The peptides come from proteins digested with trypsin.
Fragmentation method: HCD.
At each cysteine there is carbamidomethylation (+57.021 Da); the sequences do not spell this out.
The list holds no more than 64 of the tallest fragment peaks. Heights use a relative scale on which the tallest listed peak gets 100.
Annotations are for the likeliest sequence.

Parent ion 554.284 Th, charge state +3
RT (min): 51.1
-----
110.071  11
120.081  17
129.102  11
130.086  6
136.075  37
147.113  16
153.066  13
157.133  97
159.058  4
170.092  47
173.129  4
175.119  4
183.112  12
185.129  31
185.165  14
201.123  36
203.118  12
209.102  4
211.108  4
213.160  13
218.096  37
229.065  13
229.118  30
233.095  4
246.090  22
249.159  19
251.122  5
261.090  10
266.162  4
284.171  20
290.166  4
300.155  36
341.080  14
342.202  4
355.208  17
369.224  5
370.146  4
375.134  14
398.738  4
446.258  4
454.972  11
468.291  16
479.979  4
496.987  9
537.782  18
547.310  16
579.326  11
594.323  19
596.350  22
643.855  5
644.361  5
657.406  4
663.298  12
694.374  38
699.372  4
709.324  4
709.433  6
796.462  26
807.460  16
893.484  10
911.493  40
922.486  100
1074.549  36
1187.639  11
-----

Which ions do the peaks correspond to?
  110.071 immonium H
  129.102 y1-H2O
  130.086 y1-NH3
  136.075 immonium Y
  147.113 y1
  218.096 a2
  229.065 b2-NH3
  246.090 b2
  266.162 y2-H2O
  284.171 y2
  290.166 y5-NH3++
  342.202 int(EVL)
  355.208 y3
  375.134 b3
  398.738 y7++
  468.291 y4
  537.782 y9++
  579.326 y5-NH3
  594.323 y10++
  596.350 y5
  643.855 y11++
  644.361 y11++ isotope
  699.372 y12-H2O++
  709.433 y6
  796.462 y7
  893.484 y8-H2O
  911.493 y8
  1074.549 y9
  1187.639 y10

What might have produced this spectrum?
* NMEVLYDSLQLAHK (confidence 0.99)

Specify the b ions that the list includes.
b2 and b3.

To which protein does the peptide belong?
DNA polymerase epsilon catalytic subunit A (POLE, Q07864), residues 796 to 809.